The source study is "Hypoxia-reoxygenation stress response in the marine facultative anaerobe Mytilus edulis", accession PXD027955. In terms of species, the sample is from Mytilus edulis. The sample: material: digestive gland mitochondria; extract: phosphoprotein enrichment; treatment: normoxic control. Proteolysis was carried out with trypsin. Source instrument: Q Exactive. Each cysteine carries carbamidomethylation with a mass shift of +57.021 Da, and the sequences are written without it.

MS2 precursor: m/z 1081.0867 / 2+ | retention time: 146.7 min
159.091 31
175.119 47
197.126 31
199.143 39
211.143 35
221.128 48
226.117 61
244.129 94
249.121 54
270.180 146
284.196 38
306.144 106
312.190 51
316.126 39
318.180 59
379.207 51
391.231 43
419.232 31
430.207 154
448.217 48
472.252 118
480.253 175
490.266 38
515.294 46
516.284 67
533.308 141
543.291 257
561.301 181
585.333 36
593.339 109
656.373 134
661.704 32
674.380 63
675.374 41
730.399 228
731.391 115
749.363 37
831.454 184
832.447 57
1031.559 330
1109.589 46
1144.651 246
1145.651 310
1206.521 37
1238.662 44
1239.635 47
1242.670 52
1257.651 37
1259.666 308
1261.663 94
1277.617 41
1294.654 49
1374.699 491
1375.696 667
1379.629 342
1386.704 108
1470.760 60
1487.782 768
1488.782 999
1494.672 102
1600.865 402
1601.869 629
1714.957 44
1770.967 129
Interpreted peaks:
- 175.119: y1+
- 221.128: int(TF-CO)
- 226.117: b3-H2O+
- 244.129: b3+
- 249.121: int(TF)
- 284.196: int(GLI)
- 306.144: int(TFG)
- 318.180: int(FGL)
- 379.207: y3+
- 430.207: b5-H2O+
- 448.217: b5+
- 480.253: y4+
- 533.308: a6+
- 543.291: b6-H2O+
- 561.301: b6+
- 593.339: y5+
- 656.373: b7-H2O+
- 674.380: b7+
- 730.399: y6+
- 831.454: y7+
- 832.447: b16-H2O++
- 1031.559: y9+
- 1144.651: y10+
- 1145.651: y10+ 13C
- 1259.666: y11+
- 1374.699: y12+
- 1375.696: y12+ 13C
- 1470.760: y13-NH3+
- 1487.782: y13+
- 1488.782: y13+ 13C
- 1600.865: y14+
- 1601.869: y14+ 13C
- 1770.967: y16+
Likeliest peptide: AATFGLILDDISLTHLTFGR
Probability: 99%
PTMs: none
Monoisotopic mass: 2160.1579 Da
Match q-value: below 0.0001
Protein match: Prohibitin (MEDL_50108, A0A8S3U687)
Protein's organism: Mytilus edulis
Order not fixed by the main ion series: A1-T3, S12-L13, F18-G19